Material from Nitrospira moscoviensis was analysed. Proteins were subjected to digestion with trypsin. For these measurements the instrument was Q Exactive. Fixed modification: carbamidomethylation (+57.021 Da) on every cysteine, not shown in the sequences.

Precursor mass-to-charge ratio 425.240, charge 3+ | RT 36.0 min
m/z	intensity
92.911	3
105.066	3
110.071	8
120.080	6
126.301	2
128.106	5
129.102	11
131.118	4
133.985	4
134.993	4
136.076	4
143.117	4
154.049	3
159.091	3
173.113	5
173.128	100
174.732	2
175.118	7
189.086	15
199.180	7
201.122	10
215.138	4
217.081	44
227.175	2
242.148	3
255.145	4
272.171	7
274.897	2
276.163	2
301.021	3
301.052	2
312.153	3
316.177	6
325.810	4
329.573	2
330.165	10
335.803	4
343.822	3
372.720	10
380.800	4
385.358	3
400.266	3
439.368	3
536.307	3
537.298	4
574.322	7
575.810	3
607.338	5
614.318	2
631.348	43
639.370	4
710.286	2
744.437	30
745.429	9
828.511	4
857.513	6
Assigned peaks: y1 (175.118), y2 (272.171), y3 (400.266), y5 (574.322), y6 (631.348), y6++ (316.177), y7 (744.437), y7++ (372.720), y8 (857.513), y10++ (537.298), b2 (201.122), y2-NH3 (255.145), y6-NH3 (614.318), a2 (173.128), int SE-CO (189.086), int IL-CO (199.180), int SE (217.081), int IL (227.175), int ISE-H2O (312.153), int ISE (330.165)
Peptide matches:
* SISEILGSSKPR (prob. 0.98)
Formula: C54H96N16O19; Monoisotopic mass: 1272.7038 Da; Explained intensity: 70%; Bonds covered: 8 of 11; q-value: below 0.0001; From protein: Uncharacterized protein (NITMOv2_1254, A0A0K2GAQ2); Location: 8-19; Taxon: Nitrospira moscoviensis; Stretches of unproven order: S1-I2, S3-E4